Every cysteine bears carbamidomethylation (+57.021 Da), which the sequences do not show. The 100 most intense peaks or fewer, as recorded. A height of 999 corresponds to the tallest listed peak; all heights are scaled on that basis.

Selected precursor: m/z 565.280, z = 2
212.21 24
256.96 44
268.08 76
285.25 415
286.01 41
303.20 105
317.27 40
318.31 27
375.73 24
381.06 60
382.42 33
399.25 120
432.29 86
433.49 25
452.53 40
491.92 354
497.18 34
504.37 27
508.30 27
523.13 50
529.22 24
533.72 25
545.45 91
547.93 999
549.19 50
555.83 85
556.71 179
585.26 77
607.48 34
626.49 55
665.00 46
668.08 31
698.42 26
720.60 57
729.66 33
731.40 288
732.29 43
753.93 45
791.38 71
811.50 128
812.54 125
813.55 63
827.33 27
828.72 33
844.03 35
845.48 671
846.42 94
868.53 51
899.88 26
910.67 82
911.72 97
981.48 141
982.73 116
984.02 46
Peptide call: FHNWLEGAR
Reliability: very high
Close rivals: none close
Monoisotopic mass: 1128.5465 Da; Share of listed intensity explained: 44%; Cleavages seen: 6 of 8; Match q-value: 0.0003; Observed mass: 1128.545 Da; Order taken from the database: G7-R9
Matched peaks:
y(3)	303.20
y(4)	432.29
y(5)	545.45
y(6)	731.40
y(7)	845.48
y(8)	982.73
y(8)++	491.92
b(3)	399.25
b(4)	585.26
b(5)	698.42
b(2) or y(3)-H2O	285.25
y(6) iso1	732.29
y(7) iso1	846.42

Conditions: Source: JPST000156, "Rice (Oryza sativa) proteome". Species of origin: Oryza sativa. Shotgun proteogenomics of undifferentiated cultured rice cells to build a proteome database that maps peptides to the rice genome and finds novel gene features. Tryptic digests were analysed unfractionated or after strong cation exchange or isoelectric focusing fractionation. The sample: material: undifferentiated cultured cells; extract: tryptic digest. The peptides result from digestion with trypsin. Data acquired on LTQ Orbitrap. Low-resolution MS/MS; allow 0.5 m/z on fragment masses.